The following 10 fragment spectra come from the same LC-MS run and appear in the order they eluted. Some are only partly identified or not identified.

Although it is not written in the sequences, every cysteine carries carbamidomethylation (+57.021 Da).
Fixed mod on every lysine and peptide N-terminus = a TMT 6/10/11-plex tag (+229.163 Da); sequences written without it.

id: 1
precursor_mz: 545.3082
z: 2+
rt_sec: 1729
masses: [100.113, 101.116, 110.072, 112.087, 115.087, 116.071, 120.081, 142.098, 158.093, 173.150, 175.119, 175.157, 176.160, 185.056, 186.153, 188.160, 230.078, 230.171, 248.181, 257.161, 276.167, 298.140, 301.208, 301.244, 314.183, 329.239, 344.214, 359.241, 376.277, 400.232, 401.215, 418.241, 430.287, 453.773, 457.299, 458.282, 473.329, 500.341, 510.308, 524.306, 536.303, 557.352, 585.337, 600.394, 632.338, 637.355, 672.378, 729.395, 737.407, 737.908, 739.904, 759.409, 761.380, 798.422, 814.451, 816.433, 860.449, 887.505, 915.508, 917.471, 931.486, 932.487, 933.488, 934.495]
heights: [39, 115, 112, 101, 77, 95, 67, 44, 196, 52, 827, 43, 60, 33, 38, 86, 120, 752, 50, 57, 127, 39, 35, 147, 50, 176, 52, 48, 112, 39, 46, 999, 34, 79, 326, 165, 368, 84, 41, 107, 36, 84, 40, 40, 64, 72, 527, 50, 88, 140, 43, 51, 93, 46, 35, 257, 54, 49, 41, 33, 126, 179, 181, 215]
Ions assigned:
mz,ion
418.241,y4
175.119,y1
230.171,cleaved tag
672.378,b4
816.433,b6
158.093,y1-NH3
329.239,b1
458.282,b2
301.244,a1
112.087,Imm-R-NH3
761.380,y7
557.352,b3
632.338,y6
257.161,y2-NH3
759.409,b5
314.183,y3-NH3
887.505,a7
401.215,y4-NH3
798.422,b6-H2O
915.508,b7
400.232,y4-H2O
536.303,precursor-H2O(2+)
430.287,a2
Top candidate: VEVDSGVR
How sure: 99%
Also possible: none
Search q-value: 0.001

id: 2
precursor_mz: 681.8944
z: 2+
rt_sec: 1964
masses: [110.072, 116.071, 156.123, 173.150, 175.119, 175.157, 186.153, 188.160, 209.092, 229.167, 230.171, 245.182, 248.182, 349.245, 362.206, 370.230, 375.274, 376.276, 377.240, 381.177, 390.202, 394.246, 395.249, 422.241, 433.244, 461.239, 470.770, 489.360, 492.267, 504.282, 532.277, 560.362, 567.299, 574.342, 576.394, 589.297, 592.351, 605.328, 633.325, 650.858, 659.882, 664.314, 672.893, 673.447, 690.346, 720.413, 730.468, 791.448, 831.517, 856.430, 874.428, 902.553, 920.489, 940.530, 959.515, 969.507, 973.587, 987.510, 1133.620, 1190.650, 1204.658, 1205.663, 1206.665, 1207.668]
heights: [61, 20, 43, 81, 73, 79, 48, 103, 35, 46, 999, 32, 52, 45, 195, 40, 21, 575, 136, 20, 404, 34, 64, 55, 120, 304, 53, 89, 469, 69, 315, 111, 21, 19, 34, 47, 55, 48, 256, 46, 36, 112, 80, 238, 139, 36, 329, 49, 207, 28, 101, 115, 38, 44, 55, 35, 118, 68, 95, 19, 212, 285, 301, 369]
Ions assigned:
mz,ion
230.171,cleaved tag
376.276,y1
390.202,b1
730.468,y5
532.277,b3
461.239,b2
633.325,b4
673.447,y4
831.517,y6
362.206,a1
690.346,b5
433.244,a2
973.587,y8
902.553,y7
874.428,b7
489.360,y2
672.893,precursor-H2O(2+)
504.282,a3
987.510,b8
959.515,a8
605.328,a4
969.507,b8-H2O
576.394,y3
Top candidate: CAATGPSIK
How sure: 99%
Also possible: none
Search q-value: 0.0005

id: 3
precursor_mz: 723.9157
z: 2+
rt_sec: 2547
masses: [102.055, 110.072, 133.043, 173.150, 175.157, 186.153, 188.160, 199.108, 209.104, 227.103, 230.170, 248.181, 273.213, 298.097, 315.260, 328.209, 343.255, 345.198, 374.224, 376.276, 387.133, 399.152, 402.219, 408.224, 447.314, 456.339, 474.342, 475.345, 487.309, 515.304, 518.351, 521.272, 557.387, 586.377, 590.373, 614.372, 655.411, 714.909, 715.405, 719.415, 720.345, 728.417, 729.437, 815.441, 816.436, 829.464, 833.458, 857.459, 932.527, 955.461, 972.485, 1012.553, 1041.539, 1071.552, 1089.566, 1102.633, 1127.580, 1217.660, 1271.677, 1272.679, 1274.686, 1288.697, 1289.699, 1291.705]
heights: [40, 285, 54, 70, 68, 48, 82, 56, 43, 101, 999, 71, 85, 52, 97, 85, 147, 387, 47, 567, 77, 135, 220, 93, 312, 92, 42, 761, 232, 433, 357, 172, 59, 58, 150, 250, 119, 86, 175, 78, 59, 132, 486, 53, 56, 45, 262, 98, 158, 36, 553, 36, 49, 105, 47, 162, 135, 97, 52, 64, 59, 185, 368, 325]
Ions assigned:
mz,ion
230.170,cleaved tag
475.345,y2
376.276,y1
972.485,b7
515.304,b3
345.198,b1
833.458,y5
614.372,b4
487.309,a3
402.219,b2
715.405,precursor-NH3(2+)
1102.633,y8
932.527,y6
590.373,y3
728.417,b5
1071.552,b8
857.459,b6
408.224,y5-H2O(2+)
714.909,precursor-H2O(2+)
719.415,y4
586.377,a4
816.436,y5-NH3
815.441,y5-H2O
374.224,a2
829.464,a6
102.055,Imm-E
955.461,b7-NH3
Top candidate: DGLVNEDVK
How sure: 99%
Also possible: none
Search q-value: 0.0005

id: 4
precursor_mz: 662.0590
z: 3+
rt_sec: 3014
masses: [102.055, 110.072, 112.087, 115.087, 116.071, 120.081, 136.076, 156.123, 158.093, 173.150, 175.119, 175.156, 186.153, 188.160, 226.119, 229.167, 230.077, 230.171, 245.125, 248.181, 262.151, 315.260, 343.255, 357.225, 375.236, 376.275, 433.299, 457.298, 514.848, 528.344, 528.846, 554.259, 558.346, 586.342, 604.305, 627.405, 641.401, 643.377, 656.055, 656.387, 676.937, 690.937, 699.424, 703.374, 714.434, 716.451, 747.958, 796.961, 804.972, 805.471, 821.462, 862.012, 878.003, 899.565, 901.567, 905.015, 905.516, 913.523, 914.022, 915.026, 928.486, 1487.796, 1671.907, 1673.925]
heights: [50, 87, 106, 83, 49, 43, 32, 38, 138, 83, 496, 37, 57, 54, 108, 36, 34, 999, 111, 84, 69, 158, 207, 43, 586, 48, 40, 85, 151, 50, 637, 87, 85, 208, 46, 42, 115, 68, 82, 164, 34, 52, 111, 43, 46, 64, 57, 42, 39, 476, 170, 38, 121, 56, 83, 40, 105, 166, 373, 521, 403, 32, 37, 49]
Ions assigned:
mz,ion
230.171,cleaved tag
528.846,b5(2+)
375.236,y3
175.119,y1
805.471,b10(2+)
928.486,y8
586.342,b3
343.255,b1
821.462,y12(2+)
656.387,precursor-NH3(3+)
315.260,a1
158.093,y1-NH3
641.401,b7(2+)
699.424,b4
245.125,y2-NH3
226.119,internal PQ
112.087,Imm-R-NH3
554.259,internal PQVND
457.298,b2
558.346,a3
656.055,precursor-H2O(3+)
262.151,y2
643.377,y9(2+)
747.958,b9(2+)
690.937,b8(2+)
102.055,Imm-E
714.434,internal NELK
604.305,y5
357.225,y3-H2O
703.374,y6
796.961,b10-NH3(2+)
862.012,b11(2+)
230.077,internal ND
Top candidate: INELKPQVNDLSR
How sure: 99%
Also possible: none
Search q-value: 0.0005

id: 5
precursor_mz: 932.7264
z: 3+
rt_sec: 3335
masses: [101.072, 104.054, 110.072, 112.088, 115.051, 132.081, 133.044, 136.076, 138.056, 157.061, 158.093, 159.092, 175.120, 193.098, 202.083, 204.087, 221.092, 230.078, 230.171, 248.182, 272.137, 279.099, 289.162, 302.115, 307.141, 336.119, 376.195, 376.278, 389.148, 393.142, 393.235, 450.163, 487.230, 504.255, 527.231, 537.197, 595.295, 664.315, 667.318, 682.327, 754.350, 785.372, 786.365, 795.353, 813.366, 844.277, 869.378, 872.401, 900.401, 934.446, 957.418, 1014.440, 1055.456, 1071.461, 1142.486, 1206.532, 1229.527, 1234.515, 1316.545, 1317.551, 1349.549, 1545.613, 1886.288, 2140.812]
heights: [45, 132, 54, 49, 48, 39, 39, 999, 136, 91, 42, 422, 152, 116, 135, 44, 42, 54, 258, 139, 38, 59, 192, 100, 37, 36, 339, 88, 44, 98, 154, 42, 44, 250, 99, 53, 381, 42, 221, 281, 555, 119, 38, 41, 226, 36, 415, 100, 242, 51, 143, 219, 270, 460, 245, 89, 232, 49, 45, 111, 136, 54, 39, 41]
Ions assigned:
mz,ion
136.076,Imm-Y
754.350,y7
1071.461,b9
159.092,Imm-W
869.378,y8
595.295,b3
376.195,y4
682.327,b4
230.171,cleaved tag
504.255,y5
900.401,b6
813.366,b5
667.318,y6
1014.440,b8
289.162,y3
393.235,b1
175.120,y1
957.418,b7
1349.549,b11
202.083,internal NS
104.054,Imm-M
785.372,a5
193.098,internal GY-CO
872.401,a6
393.142,internal YDN
1206.532,a10
279.099,internal YD
230.078,internal DN
1234.515,b10
112.088,Imm-R-NH3
115.051,internal GG
101.072,Imm-Q
487.230,y5-NH3
158.093,y1-NH3
450.163,internal GYDN
221.092,internal GY
664.315,b4-H2O
795.353,b5-H2O
272.137,y3-NH3
336.119,internal GYD
Top candidate: YSDSMSGGGYDNSSSW[Oxidation]DSYQSGGR with an M+1 precursor
How sure: 90%
Also possible: none

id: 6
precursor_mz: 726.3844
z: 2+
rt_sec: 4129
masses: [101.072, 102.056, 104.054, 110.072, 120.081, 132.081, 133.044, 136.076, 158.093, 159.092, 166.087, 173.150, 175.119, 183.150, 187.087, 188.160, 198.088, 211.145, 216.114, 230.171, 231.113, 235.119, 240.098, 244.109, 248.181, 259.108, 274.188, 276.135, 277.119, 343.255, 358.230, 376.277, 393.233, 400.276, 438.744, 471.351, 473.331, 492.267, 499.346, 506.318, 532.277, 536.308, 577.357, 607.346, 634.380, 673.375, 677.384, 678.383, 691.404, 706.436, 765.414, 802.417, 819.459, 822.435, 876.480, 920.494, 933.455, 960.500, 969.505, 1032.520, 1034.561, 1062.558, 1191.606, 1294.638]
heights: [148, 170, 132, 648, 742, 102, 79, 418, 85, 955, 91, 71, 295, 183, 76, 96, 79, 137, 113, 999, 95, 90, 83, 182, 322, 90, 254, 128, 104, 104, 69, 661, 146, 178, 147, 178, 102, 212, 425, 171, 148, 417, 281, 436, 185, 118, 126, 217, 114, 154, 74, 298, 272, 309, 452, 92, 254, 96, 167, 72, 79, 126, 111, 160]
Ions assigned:
mz,ion
230.171,cleaved tag
120.081,Imm-F
175.119,y1
577.357,a3
274.188,y2
492.267,b2
102.056,Imm-E
532.277,y4
960.500,y8
920.494,b6
158.093,y1-NH3
Top candidate: FDILSDEEVR
How sure: 55%
Also possible: none

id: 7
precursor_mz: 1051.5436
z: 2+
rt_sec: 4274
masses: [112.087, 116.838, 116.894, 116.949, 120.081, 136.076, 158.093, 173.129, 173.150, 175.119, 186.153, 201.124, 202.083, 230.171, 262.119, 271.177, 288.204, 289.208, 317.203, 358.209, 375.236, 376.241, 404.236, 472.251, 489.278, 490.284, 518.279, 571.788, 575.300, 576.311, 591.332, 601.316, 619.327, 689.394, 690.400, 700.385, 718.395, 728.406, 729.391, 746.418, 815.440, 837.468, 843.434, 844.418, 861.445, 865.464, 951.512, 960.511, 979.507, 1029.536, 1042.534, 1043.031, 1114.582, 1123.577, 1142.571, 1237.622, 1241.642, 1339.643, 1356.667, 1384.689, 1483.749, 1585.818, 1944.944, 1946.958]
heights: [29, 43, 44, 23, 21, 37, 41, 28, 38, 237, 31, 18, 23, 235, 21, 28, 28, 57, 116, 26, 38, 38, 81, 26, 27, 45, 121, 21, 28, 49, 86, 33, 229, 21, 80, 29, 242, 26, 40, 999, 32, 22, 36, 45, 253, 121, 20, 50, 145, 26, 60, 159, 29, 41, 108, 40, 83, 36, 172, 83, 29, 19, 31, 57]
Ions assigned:
mz,ion
746.418,y7
861.445,y8
718.395,b5
175.119,y1
230.171,cleaved tag
619.327,b4
1356.667,b10
1043.031,precursor-NH3(2+)
979.507,b7
518.279,b3
865.464,b6
317.203,b1
1142.571,b8
591.332,a4
1241.642,b9
1384.689,y12
404.236,b2
690.400,a5
1042.534,precursor-H2O(2+)
289.208,a1
960.511,y9
576.311,y5
844.418,y8-NH3
490.284,a3
1123.577,y10
158.093,y1-NH3
729.391,y7-NH3
1237.622,y11
376.241,a2
375.236,y3
136.076,Imm-Y
1339.643,b10-NH3
843.434,y8-H2O
601.316,b4-H2O
112.087,Imm-R-NH3
700.385,b5-H2O
1114.582,a8
1483.749,y13
288.204,y2
271.177,y2-NH3
173.129,internal TV-CO
489.278,y4
472.251,y4-NH3
358.209,y3-NH3
728.406,y7-H2O
202.083,internal SN
837.468,a6
689.394,y6
262.119,internal FN
120.081,Imm-F
951.512,a7
201.124,internal TV
Top candidate: SSNTVFNYVN[Deamidated]GISNSLR
How sure: 99%
Also possible: none
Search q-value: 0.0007

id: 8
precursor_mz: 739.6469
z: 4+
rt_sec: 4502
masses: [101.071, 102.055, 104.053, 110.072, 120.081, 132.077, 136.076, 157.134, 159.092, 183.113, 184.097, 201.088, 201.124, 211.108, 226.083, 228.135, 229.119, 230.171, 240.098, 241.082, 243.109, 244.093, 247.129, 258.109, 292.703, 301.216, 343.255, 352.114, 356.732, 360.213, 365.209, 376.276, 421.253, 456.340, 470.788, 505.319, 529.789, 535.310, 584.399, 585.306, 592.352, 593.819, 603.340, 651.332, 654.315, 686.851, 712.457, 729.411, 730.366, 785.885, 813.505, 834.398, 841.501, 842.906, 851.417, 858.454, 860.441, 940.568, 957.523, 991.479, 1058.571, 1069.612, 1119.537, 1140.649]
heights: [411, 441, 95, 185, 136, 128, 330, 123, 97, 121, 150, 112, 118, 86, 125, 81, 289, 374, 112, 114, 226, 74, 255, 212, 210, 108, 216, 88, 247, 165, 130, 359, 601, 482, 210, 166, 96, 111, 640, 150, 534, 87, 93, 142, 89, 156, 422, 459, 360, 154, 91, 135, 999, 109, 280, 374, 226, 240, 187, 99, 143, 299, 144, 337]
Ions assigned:
mz,ion
841.501,b5
584.399,b3
592.352,y3
456.340,b2
729.411,y4
102.055,Imm-E
712.457,b4
101.071,Imm-Q
230.171,cleaved tag
858.454,y5
730.366,y11(2+)
376.276,y1
1140.649,b8
1069.612,b7
229.119,internal EV
851.417,y13(2+)
940.568,b6
243.109,internal NQ
343.255,b1
258.109,internal QE
957.523,y6
110.072,Imm-H
505.319,y2
686.851,y10(2+)
785.885,y12-NH3(2+)
585.306,y8-NH3(2+)
1058.571,y7
651.332,y9(2+)
365.209,y4(2+)
183.113,internal TV-H2O
201.124,internal TV
240.098,internal QE-H2O
201.088,internal EA
842.906,y13-NH3(2+)
529.789,y7(2+)
813.505,a5
593.819,y8(2+)
211.108,internal EV-H2O
228.135,internal IN
244.093,internal DQ
Top candidate: LLQQEVEAINQSADQTVEHSEK with an M+1 precursor
How sure: 99%
Also possible: none
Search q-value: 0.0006

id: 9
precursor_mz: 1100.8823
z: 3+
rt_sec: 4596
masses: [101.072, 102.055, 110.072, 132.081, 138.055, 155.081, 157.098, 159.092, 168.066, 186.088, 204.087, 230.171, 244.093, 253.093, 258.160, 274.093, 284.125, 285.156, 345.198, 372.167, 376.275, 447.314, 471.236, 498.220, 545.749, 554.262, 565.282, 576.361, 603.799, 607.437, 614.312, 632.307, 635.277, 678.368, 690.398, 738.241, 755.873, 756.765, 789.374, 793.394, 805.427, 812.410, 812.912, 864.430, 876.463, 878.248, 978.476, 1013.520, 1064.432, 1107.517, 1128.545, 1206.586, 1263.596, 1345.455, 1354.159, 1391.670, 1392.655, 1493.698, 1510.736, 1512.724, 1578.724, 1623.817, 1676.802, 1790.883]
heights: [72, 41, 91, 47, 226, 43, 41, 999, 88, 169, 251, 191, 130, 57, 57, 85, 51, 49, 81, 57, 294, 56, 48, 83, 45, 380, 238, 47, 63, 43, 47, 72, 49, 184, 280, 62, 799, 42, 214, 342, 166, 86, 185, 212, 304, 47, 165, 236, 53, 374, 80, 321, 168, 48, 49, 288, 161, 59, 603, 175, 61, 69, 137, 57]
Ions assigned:
mz,ion
159.092,Imm-W
755.873,y12(2+)
1510.736,y12
1107.517,b8
793.394,b5
1206.586,b9
876.463,y6
376.275,y1
1391.670,b11
690.398,y4
565.282,b3
1013.520,y7
864.430,b6
230.171,cleaved tag
812.912,y13(2+) M+1
678.368,b4
186.088,internal AN
1263.596,b10
805.427,y5
978.476,b7
1676.802,b13
244.093,internal NE
110.072,Imm-H
812.410,y13(2+)
498.220,internal PGEVD
345.198,b1
1128.545,y8
101.072,Imm-Q
1623.817,y13
1493.698,y12-NH3
253.093,internal DH
372.167,internal GQW
447.314,y2
284.125,internal PGE
285.156,internal VGQ
635.277,internal PGEVDH
471.236,internal VGQW
576.361,y3
614.312,y9(2+)
155.081,internal PG
157.098,internal VG
102.055,Imm-E
Top candidate: DGYLDANEVGQWVLPGEVDHADNEAK with an M+1 precursor
How sure: 99%
Also possible: none
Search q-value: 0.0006

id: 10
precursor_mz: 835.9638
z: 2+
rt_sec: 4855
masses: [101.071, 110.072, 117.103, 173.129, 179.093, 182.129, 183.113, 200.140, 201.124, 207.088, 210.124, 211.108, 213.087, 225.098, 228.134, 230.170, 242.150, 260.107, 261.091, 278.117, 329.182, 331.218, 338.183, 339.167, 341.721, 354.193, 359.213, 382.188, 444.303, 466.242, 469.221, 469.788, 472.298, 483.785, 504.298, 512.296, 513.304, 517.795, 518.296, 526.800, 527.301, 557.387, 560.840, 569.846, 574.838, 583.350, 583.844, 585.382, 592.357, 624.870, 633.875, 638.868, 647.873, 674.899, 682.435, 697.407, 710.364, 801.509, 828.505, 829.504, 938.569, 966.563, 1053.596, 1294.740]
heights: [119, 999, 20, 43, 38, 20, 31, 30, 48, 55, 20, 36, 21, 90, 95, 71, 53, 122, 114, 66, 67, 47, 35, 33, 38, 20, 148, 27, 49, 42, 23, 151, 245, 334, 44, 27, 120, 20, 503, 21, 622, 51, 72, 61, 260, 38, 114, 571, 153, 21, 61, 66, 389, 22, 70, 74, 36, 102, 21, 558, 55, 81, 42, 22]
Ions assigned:
mz,ion
110.072,Imm-H
527.301,b7(2+)
585.382,b3
829.504,b5
518.296,b7-H2O(2+)
647.873,b9(2+)
483.785,b6(2+)
574.838,b8-H2O(2+)
472.298,b2
359.213,b1
260.107,y2-H2O
101.071,Imm-Q
261.091,y2-NH3
583.844,b8(2+)
801.509,a5
228.134,internal QV
225.098,internal HS
966.563,b6
697.407,b10(2+)
230.170,cleaved tag
682.435,b4
329.182,internal SLQ
638.868,b9-H2O(2+)
278.117,y2
207.088,internal HS-H2O
938.569,a6
242.150,internal LQ
557.387,a3
444.303,a2
201.124,internal SL
331.218,a1
173.129,internal SL-CO
1053.596,b7
466.242,internal HSLQ
710.364,internal PFHSLQ
338.183,internal HSL
183.113,internal SL-H2O
200.140,internal QV-CO
382.188,internal PFH
469.221,internal PFHS
1294.740,b9
Top candidate: ELLPFHSLQVQM
How sure: 99%
Also possible: none
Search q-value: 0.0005

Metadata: In terms of species, the sample is from Oreochromis niloticus niloticus. Conditions of this sample: fraction: 5. The sample was digested using trypsin. Precursors were fragmented using HCD; instrument: Q Exactive.